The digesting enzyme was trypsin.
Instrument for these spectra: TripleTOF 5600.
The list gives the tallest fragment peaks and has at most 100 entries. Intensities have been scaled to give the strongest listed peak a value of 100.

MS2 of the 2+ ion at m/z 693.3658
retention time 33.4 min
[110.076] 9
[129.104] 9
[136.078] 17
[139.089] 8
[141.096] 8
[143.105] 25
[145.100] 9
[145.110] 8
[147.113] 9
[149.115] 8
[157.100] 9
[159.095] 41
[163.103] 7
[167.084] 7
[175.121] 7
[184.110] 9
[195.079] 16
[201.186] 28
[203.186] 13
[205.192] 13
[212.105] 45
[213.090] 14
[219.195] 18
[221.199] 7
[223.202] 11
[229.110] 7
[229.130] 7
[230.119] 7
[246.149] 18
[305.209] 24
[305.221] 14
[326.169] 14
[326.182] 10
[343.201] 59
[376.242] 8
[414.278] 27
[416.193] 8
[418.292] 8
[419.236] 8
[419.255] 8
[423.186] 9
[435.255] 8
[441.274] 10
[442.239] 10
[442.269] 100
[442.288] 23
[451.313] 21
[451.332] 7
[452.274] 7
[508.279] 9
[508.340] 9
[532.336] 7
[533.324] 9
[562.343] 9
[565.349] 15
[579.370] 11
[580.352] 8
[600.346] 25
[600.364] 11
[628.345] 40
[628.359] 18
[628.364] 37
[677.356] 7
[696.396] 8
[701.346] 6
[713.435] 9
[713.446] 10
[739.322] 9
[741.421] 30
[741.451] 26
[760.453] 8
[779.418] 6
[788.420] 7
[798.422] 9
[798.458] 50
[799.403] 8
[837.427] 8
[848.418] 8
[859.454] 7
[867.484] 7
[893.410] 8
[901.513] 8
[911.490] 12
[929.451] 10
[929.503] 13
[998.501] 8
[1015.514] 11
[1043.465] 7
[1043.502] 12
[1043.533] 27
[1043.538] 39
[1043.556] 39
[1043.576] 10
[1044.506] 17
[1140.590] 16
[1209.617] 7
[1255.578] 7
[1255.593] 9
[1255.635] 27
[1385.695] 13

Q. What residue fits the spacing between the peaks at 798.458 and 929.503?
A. The spacing comes out at 131.045. That corresponds to methionine (M), residue mass 131.040.

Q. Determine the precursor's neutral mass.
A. A neutral mass of 1384.717 Da follows from (m/z − 1.00728) × 2.

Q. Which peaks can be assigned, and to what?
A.
246.149: y2 +NL
343.201: y3 +P
442.269: b1 +[iTRAQ8plex]-H
628.345: b2 +W
741.421: b3 +I
798.458: b4 +G
929.503: b5 +M
1043.538: b6 +N
1140.590: b7 +P
326.169: y3-NH3
911.490: b5-H2O
414.278: a1
600.364: a2
713.435: a3
416.193: internal IGMN

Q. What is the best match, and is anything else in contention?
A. [iTRAQ8plex]-HWIGMNPNL - confident, 99%

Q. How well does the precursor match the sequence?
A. Theoretical m/z = 693.3687, thus error = -4.2 ppm.

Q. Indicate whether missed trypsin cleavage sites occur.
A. Zero missed sites.

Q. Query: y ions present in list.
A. y2 and y3.